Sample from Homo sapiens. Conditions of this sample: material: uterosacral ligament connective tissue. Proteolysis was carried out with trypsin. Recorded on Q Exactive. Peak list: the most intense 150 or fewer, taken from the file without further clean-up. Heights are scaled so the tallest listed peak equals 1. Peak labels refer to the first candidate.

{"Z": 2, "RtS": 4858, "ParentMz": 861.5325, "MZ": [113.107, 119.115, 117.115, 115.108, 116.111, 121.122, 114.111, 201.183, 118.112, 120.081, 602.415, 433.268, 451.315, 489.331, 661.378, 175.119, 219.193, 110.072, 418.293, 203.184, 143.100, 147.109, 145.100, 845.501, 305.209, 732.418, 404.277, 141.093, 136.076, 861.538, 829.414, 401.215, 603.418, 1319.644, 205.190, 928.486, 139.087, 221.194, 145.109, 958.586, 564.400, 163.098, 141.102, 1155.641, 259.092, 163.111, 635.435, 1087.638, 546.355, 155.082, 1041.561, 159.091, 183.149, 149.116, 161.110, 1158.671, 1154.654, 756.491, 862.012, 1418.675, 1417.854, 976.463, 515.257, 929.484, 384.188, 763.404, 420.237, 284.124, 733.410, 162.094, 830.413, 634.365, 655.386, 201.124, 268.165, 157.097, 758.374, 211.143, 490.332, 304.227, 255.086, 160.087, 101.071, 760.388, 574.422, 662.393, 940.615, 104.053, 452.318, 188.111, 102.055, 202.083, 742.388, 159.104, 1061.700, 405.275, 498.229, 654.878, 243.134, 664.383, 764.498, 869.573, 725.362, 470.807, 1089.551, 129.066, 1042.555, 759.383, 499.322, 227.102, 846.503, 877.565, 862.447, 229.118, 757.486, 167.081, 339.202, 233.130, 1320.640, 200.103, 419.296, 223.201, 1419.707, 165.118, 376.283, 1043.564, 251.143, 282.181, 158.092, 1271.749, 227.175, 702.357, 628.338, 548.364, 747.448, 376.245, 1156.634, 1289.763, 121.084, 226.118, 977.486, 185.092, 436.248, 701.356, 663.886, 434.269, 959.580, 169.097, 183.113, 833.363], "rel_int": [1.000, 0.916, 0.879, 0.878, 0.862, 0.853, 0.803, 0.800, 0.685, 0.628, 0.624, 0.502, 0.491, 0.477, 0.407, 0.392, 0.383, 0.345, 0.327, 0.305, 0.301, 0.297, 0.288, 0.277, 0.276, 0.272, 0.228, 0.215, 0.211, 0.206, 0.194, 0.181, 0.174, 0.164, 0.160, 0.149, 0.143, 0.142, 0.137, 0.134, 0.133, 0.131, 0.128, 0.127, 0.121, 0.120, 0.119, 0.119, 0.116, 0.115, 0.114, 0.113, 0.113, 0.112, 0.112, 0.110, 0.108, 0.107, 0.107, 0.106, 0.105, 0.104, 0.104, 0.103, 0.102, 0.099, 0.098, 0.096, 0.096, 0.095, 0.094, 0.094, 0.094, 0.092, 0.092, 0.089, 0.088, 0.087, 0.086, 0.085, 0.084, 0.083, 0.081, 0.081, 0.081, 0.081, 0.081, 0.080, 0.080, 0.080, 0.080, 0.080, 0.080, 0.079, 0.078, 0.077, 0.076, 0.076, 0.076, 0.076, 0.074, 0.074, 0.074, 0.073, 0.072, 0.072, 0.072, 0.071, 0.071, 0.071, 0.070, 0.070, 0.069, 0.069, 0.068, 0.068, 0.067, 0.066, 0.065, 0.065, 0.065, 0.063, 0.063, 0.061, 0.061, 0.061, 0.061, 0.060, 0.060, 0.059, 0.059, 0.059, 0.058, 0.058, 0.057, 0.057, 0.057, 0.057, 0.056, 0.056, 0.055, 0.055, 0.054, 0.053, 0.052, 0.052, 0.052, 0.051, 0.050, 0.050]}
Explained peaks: 451.315 [y1] | 564.400 [y2] | 635.435 [y3] | 877.565 [y5] | 1061.700 [y7] | 433.268 [b1] | 546.355 [b2] | 661.378 [b3] | 732.418 [b4] | 845.501 [b5] | 958.586 [b6] | 1087.638 [b7] | 1158.671 [b8] | 1271.749 [b9] | 747.448 [y4-NH3] | 405.275 [a1] | 861.538 [prec^2+] | 101.071 [Imm-Q] | 102.055 [Imm-E] | 113.107 [reporter] | 114.111 [reporter] | 115.108 [reporter] | 116.111 [reporter] | 117.115 [reporter] | 118.112 [reporter] | 119.115 [reporter] | 121.122 [reporter] | 434.269 [b1 isotope] | 452.318 [y1 isotope] | 846.503 [b5 isotope]
Best hit: [+304.2054]-QLDALLEALK[+304.2054] - almost certain
PTMs: an iTRAQ 8-plex tag on the N-terminus and an iTRAQ 8-plex tag on K10
Elemental formula: C64[13C]14H136N18[15N]2O22
Calculated monoisotopic mass: 1721.0548 Da
Error: -2.6 ppm
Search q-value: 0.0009
Source protein: Laminin subunit beta-2 (LAMB2, P55268)
Location: 1662-1671
Species: Homo sapiens
Measured neutral mass: 1721.050 Da
Apparently also in the isolation window: [+304.2054]-VTEIWQEVMQR, charge 2, m/z 861.96; its peaks: 175.119 [y1] | 634.365 [b3] | 976.463 [y7] | 1089.551 [y8] | 1319.644 [y10]